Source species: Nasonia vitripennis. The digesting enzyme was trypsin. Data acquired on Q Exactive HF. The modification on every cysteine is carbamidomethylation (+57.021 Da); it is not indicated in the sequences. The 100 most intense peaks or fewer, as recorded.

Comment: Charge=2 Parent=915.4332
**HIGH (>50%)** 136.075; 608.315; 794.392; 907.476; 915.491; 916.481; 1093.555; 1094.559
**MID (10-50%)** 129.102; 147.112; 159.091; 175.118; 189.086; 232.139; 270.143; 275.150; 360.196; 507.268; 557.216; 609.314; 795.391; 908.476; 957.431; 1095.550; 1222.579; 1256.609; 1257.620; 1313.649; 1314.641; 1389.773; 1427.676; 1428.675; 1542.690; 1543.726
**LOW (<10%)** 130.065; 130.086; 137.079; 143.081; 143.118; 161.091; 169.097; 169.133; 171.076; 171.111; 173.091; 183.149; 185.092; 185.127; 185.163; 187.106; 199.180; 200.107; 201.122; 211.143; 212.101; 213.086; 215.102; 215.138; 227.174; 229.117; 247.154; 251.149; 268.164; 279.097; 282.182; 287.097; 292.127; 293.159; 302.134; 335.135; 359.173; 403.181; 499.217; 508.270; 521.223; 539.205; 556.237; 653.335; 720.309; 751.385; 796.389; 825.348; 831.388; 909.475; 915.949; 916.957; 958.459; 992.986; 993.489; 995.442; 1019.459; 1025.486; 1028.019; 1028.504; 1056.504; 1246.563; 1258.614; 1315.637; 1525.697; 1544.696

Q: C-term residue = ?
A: R, that is, arginine.

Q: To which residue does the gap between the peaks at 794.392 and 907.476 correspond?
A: Delta = 113.084; match: leucine or isoleucine (L/I) (residue mass 113.084).

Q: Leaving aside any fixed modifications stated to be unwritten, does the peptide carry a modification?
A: No, none.

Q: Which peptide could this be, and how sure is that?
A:
1. TSVDNGYWLWTFQGR 99%

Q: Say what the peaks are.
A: 175.12: y1, 232.14: y2, 360.20: y3, 507.27: y4, 608.32: y5, 794.39: y6, 907.48: y7, 1093.56: y8, 1256.61: y9, 1313.65: y10, 1427.68: y11, 1542.69: y12, 189.09: b2, 403.18: b4, 1525.70: y12-17, 171.08: b2-18, 270.14: b3-18, 499.22: b5-18, 556.24: b6-18, 557.22: b6-17, 1019.46: b9-17, 161.09: a2, 169.10: internal SV-18, 187.11: internal SV, 215.10: internal VD, 287.10: internal DNG, 302.13: internal SVD, 335.14: internal NGY, 136.08: immonium Y, 159.09: immonium W, 137.08: immonium Y iso1, 508.27: y4 iso1, 609.31: y5 iso1, 795.39: y6 iso1, 796.39: y6 iso2, 908.48: y7 iso1, 909.48: y7 iso2, 1094.56: y8 iso1, 1257.62: y9 iso1, 1258.61: y9 iso2, 1428.68: y11 iso1

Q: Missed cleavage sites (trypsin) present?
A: No missed cleavages.

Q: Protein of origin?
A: Eukaryotic translation initiation factor 3 subunit B (A0A7M7GFP2), residues 568 to 582.

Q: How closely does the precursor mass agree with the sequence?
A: Calc. m/z 915.4339, error -0.8 ppm.

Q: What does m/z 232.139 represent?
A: For m/z 232.139, the assignment is y2: the last 2 residues (GR), charge 1+.